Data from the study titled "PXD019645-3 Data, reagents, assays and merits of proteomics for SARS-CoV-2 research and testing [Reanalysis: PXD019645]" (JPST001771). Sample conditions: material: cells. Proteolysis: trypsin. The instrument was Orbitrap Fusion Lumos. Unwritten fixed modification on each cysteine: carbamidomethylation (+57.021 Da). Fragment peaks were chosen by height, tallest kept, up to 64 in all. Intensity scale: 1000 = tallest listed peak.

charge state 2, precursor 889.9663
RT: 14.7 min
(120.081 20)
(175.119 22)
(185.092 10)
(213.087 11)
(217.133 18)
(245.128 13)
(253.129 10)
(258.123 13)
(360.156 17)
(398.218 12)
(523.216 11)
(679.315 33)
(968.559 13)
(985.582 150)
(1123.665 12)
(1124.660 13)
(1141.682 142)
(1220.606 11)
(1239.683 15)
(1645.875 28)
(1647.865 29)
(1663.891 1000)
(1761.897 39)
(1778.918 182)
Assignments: y1 +R 175.119, y9 985.582, y10 +R 1141.682, y14 1663.891, b2 +DP 213.087, b3 +F 360.156, b4 +Y 523.216, y9-NH3 968.559, y10-H2O 1123.665, y10-NH3 1124.660, y11-NH3 1239.683, y14-H2O 1645.875, a2 185.092, precursor 1778.918, internal PF-CO 217.133, internal PF 245.128, internal PFYDR 679.315, imm. F 120.081
Candidate: DPFYDRPPLFSLVGR (0.99)
PTMs: none
Monoisotopic mass: 1777.9152 Da
Matched intensity: 94%
Backbone bonds with an ion: 7 of 14
Observed mass: 1777.918 Da
Order taken from the database: P7-G14